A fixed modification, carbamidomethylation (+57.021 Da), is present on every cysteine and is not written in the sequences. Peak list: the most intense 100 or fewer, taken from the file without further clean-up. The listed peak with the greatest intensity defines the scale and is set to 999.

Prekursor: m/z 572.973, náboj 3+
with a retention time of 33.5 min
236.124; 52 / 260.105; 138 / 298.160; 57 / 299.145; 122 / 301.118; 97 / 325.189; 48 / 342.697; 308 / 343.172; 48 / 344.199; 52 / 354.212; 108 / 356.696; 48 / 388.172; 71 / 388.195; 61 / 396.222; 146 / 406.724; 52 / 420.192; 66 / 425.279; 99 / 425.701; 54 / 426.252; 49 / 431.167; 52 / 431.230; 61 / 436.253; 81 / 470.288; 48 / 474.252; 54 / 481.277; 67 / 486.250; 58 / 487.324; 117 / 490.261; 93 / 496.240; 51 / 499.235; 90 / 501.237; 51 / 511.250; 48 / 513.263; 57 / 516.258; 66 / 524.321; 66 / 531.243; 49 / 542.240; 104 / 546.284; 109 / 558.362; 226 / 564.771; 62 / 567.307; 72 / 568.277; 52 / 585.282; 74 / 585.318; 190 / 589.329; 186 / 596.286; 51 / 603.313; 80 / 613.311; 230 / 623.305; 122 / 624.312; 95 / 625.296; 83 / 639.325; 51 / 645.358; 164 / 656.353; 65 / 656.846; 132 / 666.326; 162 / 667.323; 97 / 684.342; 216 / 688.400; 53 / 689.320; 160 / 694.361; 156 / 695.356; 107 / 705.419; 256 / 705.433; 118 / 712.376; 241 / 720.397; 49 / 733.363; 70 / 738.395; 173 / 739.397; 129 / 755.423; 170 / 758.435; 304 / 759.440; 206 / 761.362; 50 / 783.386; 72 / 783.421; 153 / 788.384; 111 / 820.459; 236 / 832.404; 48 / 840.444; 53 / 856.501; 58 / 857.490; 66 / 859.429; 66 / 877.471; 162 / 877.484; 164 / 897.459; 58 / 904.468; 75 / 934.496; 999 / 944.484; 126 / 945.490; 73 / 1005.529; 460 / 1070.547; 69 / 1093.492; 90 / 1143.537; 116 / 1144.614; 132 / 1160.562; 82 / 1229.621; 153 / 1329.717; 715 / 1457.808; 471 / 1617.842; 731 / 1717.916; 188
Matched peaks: 934.50 = y9, 1617.84 = y15, 1329.72 = y13, 1457.81 = y14, 1005.53 = y10, 712.38 = b6, 820.46 = y7, 613.31 = b5, 558.36 = y5, 585.32 = a5, 755.42 = a7, 877.48 = y8, 694.36 = b6-H2O, 783.42 = b7, 396.22 = internal-PQVA, 260.11 = b2, 656.85 = y13-NH3 2+, 705.43 = y6, 487.32 = y4, 354.21 = internal-KPQ, 567.31 = precursor-NH3 3+, 656.35 = y13-H2O 2+, 388.20 = b3, 897.46 = b9, 298.16 = b5-H2O 2+, 688.40 = y6-NH3, 840.44 = b8, 596.29 = b5-NH3, 720.40 = y14-H2O 2+, 325.19 = internal-PQV, 356.70 = b6 2+
What it could be:
#1 VCKPQVAGGDFAQLVK [high]
Mods: only the fixed ones; Calculated mass: 1715.9029 Da; Intensity explained: 49%; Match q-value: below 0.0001; Protein match: Uncharacterized protein (CCNA_03557, A0A0H3CBW5); Location: 101-116; Organism: Caulobacter vibrioides; Neutral mass: 1715.897 Da; Stretches of unproven order: P4-Q5, Q13-K16

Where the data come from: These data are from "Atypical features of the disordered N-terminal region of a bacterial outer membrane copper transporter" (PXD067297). Derived from Caulobacter vibrioides NA1000. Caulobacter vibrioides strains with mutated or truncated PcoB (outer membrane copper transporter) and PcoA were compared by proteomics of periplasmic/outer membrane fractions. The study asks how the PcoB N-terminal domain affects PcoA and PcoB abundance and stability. The sample: strain: NA1000; medium: PYE. For digestion, trypsin was used. Spectra from timsTOF Pro.